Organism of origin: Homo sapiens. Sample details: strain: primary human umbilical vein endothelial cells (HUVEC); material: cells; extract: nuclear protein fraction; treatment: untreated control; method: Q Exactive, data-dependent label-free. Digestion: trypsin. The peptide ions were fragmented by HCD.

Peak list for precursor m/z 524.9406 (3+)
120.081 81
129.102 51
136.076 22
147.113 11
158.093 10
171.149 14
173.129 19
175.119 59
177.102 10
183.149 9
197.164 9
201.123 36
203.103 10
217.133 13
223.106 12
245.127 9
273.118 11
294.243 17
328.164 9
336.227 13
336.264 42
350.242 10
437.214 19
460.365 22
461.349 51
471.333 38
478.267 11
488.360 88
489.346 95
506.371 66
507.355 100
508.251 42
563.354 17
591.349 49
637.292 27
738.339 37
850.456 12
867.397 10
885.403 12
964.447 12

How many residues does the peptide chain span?
13 residues in total.

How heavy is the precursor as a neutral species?
Result 1571.800 Da; calc: (m/z − 1.00728) × 3.

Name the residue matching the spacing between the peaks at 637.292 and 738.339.
Peak-to-peak difference 101.047; matches threonine (T), residue mass 101.048.

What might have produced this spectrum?
KVSYLPFTEAFDR
Confidence: 0.99

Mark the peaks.
- Imm-F, 120.081
- y1+, 175.119
- b5+, 591.349
- y4+, 508.251
- y6+, 738.339
- y5+, 637.292
- Imm-Y, 136.076
- y3+, 437.214
- a5+, 563.354
- y7+, 885.403
- y8-H2O+, 964.447
- b4+, 478.267
- y2-NH3+, 273.118
- y1-NH3+, 158.093
- y7-H2O+, 867.397

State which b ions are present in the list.
b4 and b5.

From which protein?
Selenoprotein N (SELENON, Q9NZV5), residues 427 to 439.